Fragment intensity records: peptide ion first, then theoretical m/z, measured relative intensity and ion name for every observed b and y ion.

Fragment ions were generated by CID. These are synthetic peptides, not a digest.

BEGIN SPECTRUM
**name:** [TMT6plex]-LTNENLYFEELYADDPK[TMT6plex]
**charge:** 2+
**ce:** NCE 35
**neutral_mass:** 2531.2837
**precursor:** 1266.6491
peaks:
376.2757 ... 4% y1, 473.3285 ... 100% y2, 558.3448 ... 3% b3, 588.3555 ... 9% y3, 687.3875 ... 6% b4, 703.3824 ... 2% y4, 774.4195 ... 5% y5, 801.4304 ... 12% b5, 914.5145 ... 15% b6, 937.4828 ... 6% y6,
1050.5669 ... 6% y7, 1077.5778 ... 18% b7, 1179.6095 ... 5% y8, 1224.6462 ... 10% b8, 1308.6521 ... 4% y9, 1353.6888 ... 12% b9, 1455.7205 ... 9% y10, 1482.7314 ... 13% b10, 1595.8154 ... 14% b11, 1618.7838 ... 6% y11,
1731.8679 ... 3% y12, 1758.8788 ... 11% b12, 1829.9159 ... 6% b13, 1845.9108 ... 3% y13, 1944.9429 ... 20% b14
END SPECTRUM

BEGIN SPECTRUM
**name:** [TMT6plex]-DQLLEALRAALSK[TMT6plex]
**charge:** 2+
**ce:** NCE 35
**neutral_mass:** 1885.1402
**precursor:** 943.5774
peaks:
345.1971 ... 8% b1, 376.2757 ... 16% y1, 463.3078 ... 9% y2, 473.2557 ... 10% b2, 529.8478 ... 4% y8 2+, 576.3918 ... 6% y3, 586.3398 ... 14% b3, 594.3691 ... 2% y9 2+, 620.3666 ... 1% b9 2+, 647.4290 ... 7% y4,
650.9111 ... 2% y10 2+, 655.8851 ... 4% b10 2+, 699.4238 ... 15% b4, 707.4532 ... 3% y11 2+, 712.4271 ... 4% b11 2+, 718.4661 ... 18% y5, 755.9432 ... 8% b12 2+, 771.4825 ... 100% y12 2+, 828.4664 ... 31% b5, 874.5671 ... 9% y6,
899.5035 ... 21% b6, 987.6512 ... 9% y7, 1012.5876 ... 10% b7, 1058.6884 ... 23% y8, 1168.6887 ... 8% b8, 1187.7310 ... 10% y9, 1239.7258 ... 4% b9, 1300.8149 ... 9% y10, 1310.7629 ... 5% b10, 1413.8990 ... 3% y11,
1423.8470 ... 7% b11, 1510.8790 ... 9% b12, 1541.9576 ... 7% y12
END SPECTRUM

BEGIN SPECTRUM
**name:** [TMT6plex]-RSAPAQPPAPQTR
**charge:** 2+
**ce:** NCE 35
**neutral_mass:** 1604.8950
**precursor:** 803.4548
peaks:
276.1666 ... 1% y2, 383.7140 ... 2% y7 2+, 386.2713 ... 34% b1, 404.2252 ... 5% y3, 420.7481 ... 2% b6 2+, 469.2745 ... 7% b7 2+, 473.3033 ... 11% b2, 483.2618 ... 1% y9 2+, 501.2780 ... 29% y4, 531.7881 ... 2% y10 2+,
544.3405 ... 18% b3, 553.3194 ... 15% b9 2+, 572.3151 ... 3% y5, 641.3932 ... 3% b4, 665.8751 ... 6% b11 2+, 669.3679 ... 5% y6, 712.4304 ... 27% b5, 716.3989 ... 20% b12 2+, 766.4206 ... 100% y7, 840.4889 ... 99% b6,
894.4792 ... 7% y8, 937.5417 ... 1% b7, 965.5163 ... 3% y9, 1062.5691 ... 54% y10, 1105.6316 ... 40% b9, 1133.6062 ... 42% y11, 1202.6843 ... 11% b10, 1220.6382 ... 96% y12, 1330.7429 ... 6% b11, 1431.7905 ... 34% b12
END SPECTRUM

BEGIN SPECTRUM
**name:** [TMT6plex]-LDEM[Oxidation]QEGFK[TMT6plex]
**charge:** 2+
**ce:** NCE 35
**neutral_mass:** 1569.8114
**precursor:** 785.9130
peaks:
458.2812 ... 100% b2, 580.3656 ... 75% y3, 587.3238 ... 25% b3, 709.4082 ... 25% y4, 991.4604 ... 25% b6, 1113.5448 ... 50% y7, 1228.5718 ... 25% y8
END SPECTRUM

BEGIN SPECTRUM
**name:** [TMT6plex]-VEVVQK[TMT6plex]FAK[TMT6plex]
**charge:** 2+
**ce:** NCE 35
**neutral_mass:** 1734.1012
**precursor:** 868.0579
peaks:
329.2386 ... 32% b1, 376.2757 ... 56% y1, 447.3128 ... 30% y2, 458.2812 ... 77% b2, 476.3232 ... 10% y4 2+, 540.3525 ... 10% y5 2+, 557.3496 ... 49% b3, 571.3709 ... 17% b6 2+, 589.8867 ... 5% y6 2+, 594.3813 ... 100% y3,
639.4209 ... 62% y7 2+, 644.9051 ... 11% b7 2+, 656.4180 ... 35% b4, 680.4236 ... 20% b8 2+, 703.9422 ... 29% y8 2+, 784.4766 ... 55% b5, 951.6392 ... 45% y4, 1079.6978 ... 65% y5, 1141.7345 ... 51% b6, 1178.7661 ... 69% y6,
1277.8346 ... 60% y7, 1288.8030 ... 50% b7, 1359.8401 ... 43% b8, 1406.8772 ... 56% y8
END SPECTRUM

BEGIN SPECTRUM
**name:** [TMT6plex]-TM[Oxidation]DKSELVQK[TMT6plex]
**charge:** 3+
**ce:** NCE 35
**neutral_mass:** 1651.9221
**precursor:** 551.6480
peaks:
252.6708 ... 3% y2 2+, 302.2050 ... 5% y3 2+, 331.2179 ... 2% b1, 358.7470 ... 5% y4 2+, 361.1912 ... 8% b4 2+, 376.2757 ... 40% y1, 404.7072 ... 4% b5 2+, 423.2683 ... 2% y5 2+, 466.7843 ... 2% y6 2+, 469.2285 ... 25% b6 2+,
478.2533 ... 1% b2, 504.3343 ... 100% y2, 525.7706 ... 49% b7 2+, 530.8318 ... 27% y7 2+, 575.3048 ... 53% b8 2+, 588.3453 ... 1% y8 2+, 603.4027 ... 44% y3, 639.3340 ... 18% b9 2+, 661.8630 ... 1% y9 2+, 716.4868 ... 23% y4,
721.3752 ... 4% b4, 808.4072 ... 2% b5, 845.5294 ... 2% y5, 932.5614 ... 2% y6, 937.4498 ... 4% b6, 1050.5339 ... 2% b7
END SPECTRUM

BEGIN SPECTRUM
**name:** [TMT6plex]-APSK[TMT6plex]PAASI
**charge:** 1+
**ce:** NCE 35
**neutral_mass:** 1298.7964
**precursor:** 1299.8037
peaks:
485.2921 ... 2% b3, 815.5188 ... 7% y6, 842.5500 ... 49% b4, 902.5508 ... 2% y7, 939.6028 ... 1% b5, 999.6036 ... 100% y8, 1010.6399 ... 13% b6, 1081.6770 ... 28% b7, 1168.7090 ... 18% b8
END SPECTRUM

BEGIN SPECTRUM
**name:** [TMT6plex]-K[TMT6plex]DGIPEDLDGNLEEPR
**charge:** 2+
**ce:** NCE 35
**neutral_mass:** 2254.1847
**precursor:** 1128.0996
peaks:
401.2143 ... 3% y3, 530.2569 ... 1% y4, 587.4281 ... 9% b1, 643.3409 ... 3% y5, 702.4550 ... 74% b2, 721.4006 ... 2% b9 2+, 757.3839 ... 3% y6, 759.4765 ... 7% b3, 806.9328 ... 3% b11 2+, 814.4053 ... 100% y7,
863.4748 ... 1% b12 2+, 872.5605 ... 31% b4, 927.9961 ... 3% b13 2+, 929.4323 ... 3% y8, 992.5174 ... 5% b14 2+, 1041.0438 ... 3% b15 2+, 1042.5164 ... 44% y9, 1098.6559 ... 13% b6, 1157.5433 ... 6% y10, 1213.6829 ... 54% b7,
1286.5859 ... 2% y11, 1326.7670 ... 2% b8, 1383.6387 ... 30% y12, 1441.7938 ... 84% b9, 1496.7228 ... 2% y13, 1553.7441 ... 63% y14, 1612.8583 ... 3% b11, 1668.7711 ... 6% y15, 1725.9424 ... 2% b12, 1854.9850 ... 8% b13,
1984.0275 ... 17% b14
END SPECTRUM

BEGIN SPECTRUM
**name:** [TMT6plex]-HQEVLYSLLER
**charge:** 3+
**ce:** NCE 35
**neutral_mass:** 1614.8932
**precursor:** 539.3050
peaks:
175.1190 ... 3% y1, 248.1475 ... 5% b2 2+, 304.1616 ... 8% y2, 312.6688 ... 46% b3 2+, 362.2030 ... 100% b4 2+, 367.2291 ... 12% b1, 390.7162 ... 9% y6 2+, 417.2456 ... 22% y3, 418.7450 ... 64% b5 2+, 447.2582 ... 4% y7 2+,
495.2877 ... 3% b2, 496.7924 ... 2% y8 2+, 500.2767 ... 21% b6 2+, 530.3297 ... 16% y4, 543.7927 ... 2% b7 2+, 600.3347 ... 11% b8 2+, 617.3617 ... 50% y5, 624.3303 ... 11% b3, 625.3430 ... 6% y10 2+, 723.3987 ... 20% b4,
780.4250 ... 53% y6, 836.4828 ... 15% b5, 893.5091 ... 22% y7, 992.5775 ... 4% y8
END SPECTRUM

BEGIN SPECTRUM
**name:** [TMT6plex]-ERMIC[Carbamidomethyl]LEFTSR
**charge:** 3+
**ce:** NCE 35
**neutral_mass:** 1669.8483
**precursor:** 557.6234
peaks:
175.1190 ... 9% y1, 258.1606 ... 19% b2 2+, 262.1510 ... 5% y2, 323.6808 ... 5% b3 2+, 359.2128 ... 8% b1, 363.1987 ... 10% y3, 376.7005 ... 29% y6 2+, 380.2229 ... 5% b4 2+, 456.7158 ... 8% y7 2+, 460.2382 ... 25% b5 2+,
510.2671 ... 62% y4, 513.2579 ... 11% y8 2+, 515.3139 ... 10% b2, 516.7802 ... 19% b6 2+, 578.7781 ... 2% y9 2+, 581.3015 ... 100% b7 2+, 639.3097 ... 43% y5, 646.3544 ... 4% b3, 654.8358 ... 55% b8 2+, 656.8287 ... 18% y10 2+,
705.3596 ... 51% b9 2+, 748.8756 ... 32% b10 2+, 752.3937 ... 27% y6, 759.4385 ... 29% b4, 912.4244 ... 18% y7, 1025.5084 ... 5% y8, 1156.5490 ... 5% y9, 1161.5958 ... 2% b7
END SPECTRUM

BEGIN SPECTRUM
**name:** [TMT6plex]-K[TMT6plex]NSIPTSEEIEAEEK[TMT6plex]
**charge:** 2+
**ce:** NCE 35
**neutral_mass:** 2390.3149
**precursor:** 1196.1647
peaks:
376.2757 ... 8% y1, 505.3183 ... 12% y2, 587.4281 ... 9% b1, 593.8635 ... 2% b7 2+, 603.3086 ... 2% y8 2+, 634.3609 ... 9% y3, 701.4710 ... 9% b2, 705.3980 ... 17% y4, 722.9060 ... 2% b9 2+, 745.8748 ... 5% y11 2+,
788.5031 ... 15% b3, 834.4406 ... 5% y5, 845.9329 ... 3% y13 2+, 879.4879 ... 2% b12 2+, 901.5871 ... 50% b4, 902.9543 ... 13% y14 2+, 944.0092 ... 5% b13 2+, 947.5247 ... 13% y6, 1008.5305 ... 6% b14 2+, 1076.5673 ... 17% y7,
1099.6876 ... 16% b6, 1186.7196 ... 16% b7, 1205.6099 ... 2% y8, 1292.6420 ... 3% y9, 1315.7622 ... 6% b8, 1393.6896 ... 2% y10, 1444.8048 ... 10% b9, 1490.7423 ... 100% y11, 1557.8888 ... 12% b10, 1603.8264 ... 7% y12,
1686.9314 ... 18% b11, 1690.8584 ... 10% y13, 1757.9685 ... 4% b12, 1804.9014 ... 11% y14, 1887.0111 ... 13% b13
END SPECTRUM

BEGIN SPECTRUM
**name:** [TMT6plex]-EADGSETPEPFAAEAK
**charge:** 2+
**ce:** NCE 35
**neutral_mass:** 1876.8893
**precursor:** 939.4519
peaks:
347.1925 ... 3% y3, 359.2128 ... 7% b1, 418.2296 ... 5% y4, 430.2499 ... 9% b2, 489.2667 ... 14% y5, 545.2769 ... 58% b3, 595.2904 ... 1% y11 2+, 602.2983 ... 8% b4, 636.3351 ... 10% y6, 638.8064 ... 2% y12 2+,
667.3171 ... 3% y13 2+, 689.3303 ... 11% b5, 724.8306 ... 5% y14 2+, 733.3879 ... 54% y7, 760.3492 ... 6% y15 2+, 818.3729 ... 31% b6, 862.4305 ... 7% y8, 919.4206 ... 68% b7, 959.4833 ... 29% y9, 1016.4734 ... 4% b8,
1060.5310 ... 17% y10, 1145.5160 ... 100% b9, 1189.5735 ... 1% y11, 1242.5687 ... 5% b10, 1276.6056 ... 4% y12, 1333.6271 ... 65% y13, 1389.6372 ... 18% b11, 1448.6539 ... 8% y14, 1460.6743 ... 18% b12, 1519.6910 ... 11% y15,
1531.7114 ... 17% b13, 1660.7540 ... 21% b14, 1731.7911 ... 9% b15
END SPECTRUM

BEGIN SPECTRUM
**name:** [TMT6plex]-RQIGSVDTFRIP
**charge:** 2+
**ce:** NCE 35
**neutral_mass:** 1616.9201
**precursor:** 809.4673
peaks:
385.2558 ... 1% y3, 386.2713 ... 5% b1, 493.2850 ... 14% b7 2+, 514.3299 ... 2% b2, 532.3242 ... 3% y4, 543.8089 ... 2% b8 2+, 616.8353 ... 2% y11 2+, 617.3431 ... 4% b9 2+, 627.4139 ... 2% b3, 633.3719 ... 86% y5,
684.4354 ... 1% b4, 695.3936 ... 83% b10 2+, 748.3988 ... 4% y6, 751.9357 ... 33% b11 2+, 771.4675 ... 2% b5, 870.5359 ... 3% b6, 985.5628 ... 100% b7, 991.5208 ... 3% y9, 1086.6105 ... 2% b8, 1104.6047 ... 4% y10,
1232.6633 ... 7% y11, 1233.6790 ... 5% b9
END SPECTRUM